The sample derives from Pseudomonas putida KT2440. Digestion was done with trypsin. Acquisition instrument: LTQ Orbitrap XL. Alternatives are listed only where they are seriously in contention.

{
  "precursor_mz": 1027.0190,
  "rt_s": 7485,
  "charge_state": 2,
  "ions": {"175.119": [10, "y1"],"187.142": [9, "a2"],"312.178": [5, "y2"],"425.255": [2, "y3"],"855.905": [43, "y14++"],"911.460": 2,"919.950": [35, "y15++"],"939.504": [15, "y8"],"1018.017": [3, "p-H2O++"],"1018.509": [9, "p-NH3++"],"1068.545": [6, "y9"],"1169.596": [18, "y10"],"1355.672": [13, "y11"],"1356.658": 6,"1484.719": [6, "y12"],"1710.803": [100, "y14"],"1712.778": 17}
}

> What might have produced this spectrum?
TLKPEEWTEGNETLLHR
Probability: 0.99
Other contenders: n/a

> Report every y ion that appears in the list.
y1, y2, y3, y8, y9, y10, y11, y12, y14 and y15.

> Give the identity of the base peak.
Identity of m/z 1710.803: y14 - the last 14 residues (PEEWTEGNETLLHR), charge 1+.

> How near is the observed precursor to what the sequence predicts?
With a calculated m/z of 1027.0211, the error comes to -2.0 ppm.